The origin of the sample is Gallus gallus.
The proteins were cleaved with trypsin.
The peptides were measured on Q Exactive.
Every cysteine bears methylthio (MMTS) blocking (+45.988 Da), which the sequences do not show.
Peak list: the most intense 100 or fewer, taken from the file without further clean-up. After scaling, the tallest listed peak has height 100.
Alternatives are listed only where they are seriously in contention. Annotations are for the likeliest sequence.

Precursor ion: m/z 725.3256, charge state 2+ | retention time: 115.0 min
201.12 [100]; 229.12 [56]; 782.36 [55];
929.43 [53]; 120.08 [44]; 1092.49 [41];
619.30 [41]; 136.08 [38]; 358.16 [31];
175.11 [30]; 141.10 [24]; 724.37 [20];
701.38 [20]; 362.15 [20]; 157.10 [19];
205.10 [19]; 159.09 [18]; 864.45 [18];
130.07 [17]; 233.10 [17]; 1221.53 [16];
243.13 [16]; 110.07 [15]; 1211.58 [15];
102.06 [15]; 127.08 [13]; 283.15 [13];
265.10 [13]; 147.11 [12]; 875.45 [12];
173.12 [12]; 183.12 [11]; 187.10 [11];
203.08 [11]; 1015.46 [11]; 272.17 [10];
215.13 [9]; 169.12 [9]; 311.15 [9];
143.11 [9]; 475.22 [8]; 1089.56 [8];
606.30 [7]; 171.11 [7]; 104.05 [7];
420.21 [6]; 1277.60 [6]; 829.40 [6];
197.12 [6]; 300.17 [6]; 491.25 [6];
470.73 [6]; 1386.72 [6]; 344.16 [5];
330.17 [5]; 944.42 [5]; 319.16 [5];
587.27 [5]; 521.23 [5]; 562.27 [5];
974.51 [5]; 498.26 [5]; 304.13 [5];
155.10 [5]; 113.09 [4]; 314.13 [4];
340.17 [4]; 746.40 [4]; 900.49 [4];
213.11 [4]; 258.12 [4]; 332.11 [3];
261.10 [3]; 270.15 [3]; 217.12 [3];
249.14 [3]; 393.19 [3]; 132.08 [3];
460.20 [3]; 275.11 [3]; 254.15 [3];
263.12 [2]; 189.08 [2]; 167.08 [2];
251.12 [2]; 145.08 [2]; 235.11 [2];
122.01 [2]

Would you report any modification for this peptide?
No, none.

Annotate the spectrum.
ion	m/z
y4	562.27
y5	619.30
y6	782.36
y7	929.43
y8	1092.49
y9	1221.53
b2	229.12
b3	358.16
b4	521.23
a2	201.12
a3	330.17
immonium E	102.06
immonium F	120.08
immonium Y	136.08
immonium W	159.09

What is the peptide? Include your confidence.
DLEYFYGSNWR (99%)

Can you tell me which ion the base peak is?
At m/z 201.12 the ion is a2, which denotes the first 2 residues (DL), charge 1+, minus CO.

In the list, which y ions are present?
y4, y5, y6, y7, y8 and y9.